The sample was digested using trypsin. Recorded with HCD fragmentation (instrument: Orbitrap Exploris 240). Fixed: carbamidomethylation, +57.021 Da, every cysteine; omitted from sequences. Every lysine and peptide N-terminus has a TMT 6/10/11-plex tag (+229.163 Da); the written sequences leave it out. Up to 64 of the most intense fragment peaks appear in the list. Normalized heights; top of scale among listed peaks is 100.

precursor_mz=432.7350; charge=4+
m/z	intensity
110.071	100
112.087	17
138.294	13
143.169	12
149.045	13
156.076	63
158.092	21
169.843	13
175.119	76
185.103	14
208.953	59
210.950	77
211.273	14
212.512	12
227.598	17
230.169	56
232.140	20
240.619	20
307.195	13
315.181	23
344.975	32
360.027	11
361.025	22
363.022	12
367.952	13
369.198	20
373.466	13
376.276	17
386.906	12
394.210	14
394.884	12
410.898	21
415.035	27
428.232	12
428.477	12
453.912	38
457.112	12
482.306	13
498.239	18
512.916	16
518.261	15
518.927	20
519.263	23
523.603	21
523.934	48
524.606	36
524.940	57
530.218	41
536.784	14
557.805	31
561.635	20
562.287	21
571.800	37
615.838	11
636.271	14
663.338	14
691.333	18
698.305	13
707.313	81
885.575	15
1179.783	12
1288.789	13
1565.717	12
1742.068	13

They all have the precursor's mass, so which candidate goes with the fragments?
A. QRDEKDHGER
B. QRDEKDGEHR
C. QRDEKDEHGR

Answer C: QRDEKDEHGR. Matched b and y ions by option: 5 for A, 5 for B and 9 for C.

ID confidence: confident, 98%
Peak assignments: 110.071 (imm H), 112.087 (imm R-NH3), 158.092 (y1-NH3), 175.119 (y1), 185.103 (y3++), 230.169 (whole tag), 232.140 (y2), 240.619 (y4-H2O++), 315.181 (b3++), 369.198 (y3), 410.898 (b6+++), 428.232 (precursor-H2O++++), 428.477 (precursor-NH3++++), 453.912 (b7+++), 498.239 (y4), 615.838 (b6++)